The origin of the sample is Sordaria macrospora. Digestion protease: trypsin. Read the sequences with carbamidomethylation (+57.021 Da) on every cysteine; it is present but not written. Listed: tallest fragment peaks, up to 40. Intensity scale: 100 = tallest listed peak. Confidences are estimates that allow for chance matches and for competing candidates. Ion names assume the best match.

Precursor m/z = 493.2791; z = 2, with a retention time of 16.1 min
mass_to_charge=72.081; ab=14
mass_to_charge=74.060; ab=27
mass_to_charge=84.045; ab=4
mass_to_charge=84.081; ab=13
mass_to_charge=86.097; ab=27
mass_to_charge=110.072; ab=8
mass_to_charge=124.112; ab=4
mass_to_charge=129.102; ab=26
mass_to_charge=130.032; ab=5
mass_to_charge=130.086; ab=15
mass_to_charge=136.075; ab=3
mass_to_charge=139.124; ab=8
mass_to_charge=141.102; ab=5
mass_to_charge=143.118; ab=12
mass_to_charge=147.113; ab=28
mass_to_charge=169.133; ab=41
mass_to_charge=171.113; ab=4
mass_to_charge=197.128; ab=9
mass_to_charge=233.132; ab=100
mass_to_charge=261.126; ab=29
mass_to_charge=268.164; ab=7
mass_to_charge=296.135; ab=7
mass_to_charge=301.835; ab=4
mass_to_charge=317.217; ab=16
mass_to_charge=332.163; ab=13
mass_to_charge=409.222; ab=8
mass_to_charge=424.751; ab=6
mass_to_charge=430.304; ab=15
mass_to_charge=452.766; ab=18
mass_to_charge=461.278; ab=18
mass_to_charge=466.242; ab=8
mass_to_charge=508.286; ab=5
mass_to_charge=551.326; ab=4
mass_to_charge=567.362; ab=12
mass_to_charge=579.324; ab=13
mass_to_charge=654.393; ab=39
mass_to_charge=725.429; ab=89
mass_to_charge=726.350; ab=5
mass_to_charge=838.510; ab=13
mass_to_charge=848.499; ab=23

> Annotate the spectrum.
147.11 y1+ | 317.22 y3+ | 430.30 y4+ | 567.36 y5+ | 654.39 y6+ | 725.43 y7+ | 838.51 y8+ | 261.13 b2+ | 332.16 b3+ | 129.10 y1-H2O+ | 130.09 y1-NH3+ | 197.13 b2-CH4SO+ | 268.16 b3-CH4SO+ | 233.13 a2+ | 461.28 p-CH4SO++ | 143.12 int LG-CO | 171.11 int LG | 296.14 int ASH | 409.22 int LASH | 84.08 imm(K-NH3) | 86.10 imm(L/I) | 110.07 imm(H)

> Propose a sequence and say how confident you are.
M[Oxidation]LASHLGIK, very strong, 99%

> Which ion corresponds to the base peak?
mz=233.132; ion=a2+; description=the first 2 residues (ML), charge 1+, minus CO